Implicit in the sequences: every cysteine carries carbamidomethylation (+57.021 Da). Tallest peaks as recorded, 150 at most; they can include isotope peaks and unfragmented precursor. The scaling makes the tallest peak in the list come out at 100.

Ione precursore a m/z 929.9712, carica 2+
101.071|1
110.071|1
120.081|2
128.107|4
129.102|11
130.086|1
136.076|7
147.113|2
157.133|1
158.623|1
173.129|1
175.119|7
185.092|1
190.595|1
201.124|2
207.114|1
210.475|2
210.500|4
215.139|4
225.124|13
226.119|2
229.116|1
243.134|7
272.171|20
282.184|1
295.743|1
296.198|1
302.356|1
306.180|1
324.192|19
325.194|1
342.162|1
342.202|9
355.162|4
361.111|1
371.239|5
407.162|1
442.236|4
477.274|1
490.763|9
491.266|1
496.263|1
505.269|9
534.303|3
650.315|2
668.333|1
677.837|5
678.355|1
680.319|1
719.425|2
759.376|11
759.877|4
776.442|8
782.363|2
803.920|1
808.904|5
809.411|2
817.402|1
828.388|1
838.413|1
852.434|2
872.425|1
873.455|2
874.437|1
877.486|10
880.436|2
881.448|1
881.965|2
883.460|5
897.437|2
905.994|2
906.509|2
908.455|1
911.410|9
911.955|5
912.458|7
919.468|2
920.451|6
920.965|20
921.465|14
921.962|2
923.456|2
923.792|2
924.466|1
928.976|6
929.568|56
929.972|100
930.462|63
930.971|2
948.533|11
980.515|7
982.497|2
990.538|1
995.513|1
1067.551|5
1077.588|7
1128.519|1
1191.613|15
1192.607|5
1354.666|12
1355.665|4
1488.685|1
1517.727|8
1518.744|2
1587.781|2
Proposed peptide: [Acetyl]-ISVYYNEATGGKYVPR
Posterior probability: 99%
Formula: C85H127N21O26 | Measured neutral mass: 1857.928 Da
Peak identities:
175.119  y1
272.171  y2
371.239  y3
534.303  y4
719.425  y6
776.442  y7
877.486  y8
948.533  y9
1077.588  y10
1191.613  y11
1354.666  y12
677.837  y12^2
1517.727  y13
759.376  y13^2
808.904  y14^2
852.434  y15^2
243.134  b2
342.202  b3
505.269  b4
668.333  b5
782.363  b6
911.410  b7
1488.685  b13
1587.781  b14
225.124  b2-18
324.192  b3-18
650.315  b5-18
128.107  a1
215.139  a2
477.274  a4
920.965  p-18^2
929.972  p^2
136.076  imm(Y)
325.194  b3-18 isotope
759.877  y13^2 isotope
809.411  y14^2 isotope
921.465  p-18^2 isotope
921.962  p-18^2 2nd isotope
1192.607  y11 isotope
1355.665  y12 isotope

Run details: The sample under study is from Homo sapiens. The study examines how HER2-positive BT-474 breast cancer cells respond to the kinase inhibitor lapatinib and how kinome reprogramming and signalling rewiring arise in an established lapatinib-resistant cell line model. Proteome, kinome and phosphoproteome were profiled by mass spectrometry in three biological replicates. The sample: material: cultured breast cancer cells. Cleavage enzyme: trypsin. Fragmentation technique: HCD.